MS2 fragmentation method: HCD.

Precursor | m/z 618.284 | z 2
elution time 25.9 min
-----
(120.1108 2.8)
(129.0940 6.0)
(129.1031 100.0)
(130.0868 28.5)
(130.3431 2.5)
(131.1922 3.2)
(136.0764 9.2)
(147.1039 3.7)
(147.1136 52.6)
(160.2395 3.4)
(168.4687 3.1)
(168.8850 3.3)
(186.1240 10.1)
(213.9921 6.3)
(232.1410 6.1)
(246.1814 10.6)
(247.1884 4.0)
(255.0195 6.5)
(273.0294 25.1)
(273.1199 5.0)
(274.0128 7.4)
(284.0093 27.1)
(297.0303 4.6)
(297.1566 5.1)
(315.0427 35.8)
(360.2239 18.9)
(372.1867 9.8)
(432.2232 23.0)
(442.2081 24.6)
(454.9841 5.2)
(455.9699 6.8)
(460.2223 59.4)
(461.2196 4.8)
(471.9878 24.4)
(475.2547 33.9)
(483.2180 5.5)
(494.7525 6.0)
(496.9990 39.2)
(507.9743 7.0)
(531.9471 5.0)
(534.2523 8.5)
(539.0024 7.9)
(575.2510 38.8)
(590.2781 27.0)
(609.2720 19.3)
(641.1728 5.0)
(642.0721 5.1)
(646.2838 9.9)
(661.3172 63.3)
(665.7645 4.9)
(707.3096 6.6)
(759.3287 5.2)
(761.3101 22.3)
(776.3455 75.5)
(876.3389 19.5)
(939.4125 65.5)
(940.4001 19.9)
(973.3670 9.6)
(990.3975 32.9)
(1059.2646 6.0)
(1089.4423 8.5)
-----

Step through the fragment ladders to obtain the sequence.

In neutral form, the 2+ precursor at m/z 618.284 has a mass of 1234.553 Da.

y ions: C-terminus first, starting mass water plus a proton (19.018):
y1 147.1136: +128.0958 = K
y2 246.1814: +99.0678 = V
y3 360.2239: +114.0425 = N
y4 475.2547: +115.0308 = D
y5 590.2781: +115.0234 = D
y6 661.3172: +71.0391 = A
y7 776.3455: +115.0283 = D
y8 939.4125: +163.0670 = Y
What is left from the last y ion to MH+: 296.15 = a stretch that the mass alone does not identify

With a proton (1.007) as the starting point, the b ladder from the N-terminus reads:
b? 297.1566: +296.1493 = a stretch that the mass alone does not identify
b? 460.2223: +163.0657 = Y
b? 575.2510: +115.0287 = D
b? 646.2838: +71.0328 = A
b? 761.3101: +115.0263 = D
b? 876.3389: +115.0288 = D
b? 990.3975: +114.0586 = N
End of the b ladder to MH+ - H2O: 227.15 = a gap that could be A + R, or K + V

Sequence with mass gaps: <296.1493>YDADDNVK.

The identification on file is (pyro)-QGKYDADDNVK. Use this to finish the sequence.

296.1493: (pyro)-QGK, 296.148 by calculation
Its calculated mass is 1234.547 Da, and the precursor gives 1234.553.

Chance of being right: 0.99
Fragment ions: 129.1031: y1-H2O, 776.3455: y7, 939.4125: y8, 661.3172: y6, 460.2223: b4, 147.1136: y1, 575.2510: b5, 475.2547: y4, 990.3975: b9, 130.0868: y1-NH3, 590.2781: y5, 442.2081: b4-H2O, 432.2232: a4, 761.3101: b7, 876.3389: b8, 609.2720: precursor-H2O++, 360.2239: y3, 246.1814: y2, 186.1240: internal-GK, 646.2838: b6, 973.3670: b9-NH3, 136.0764: imm(Y), 534.2523: y9++, 1089.4423: b10, 759.3287: y7-NH3, 297.1566: b3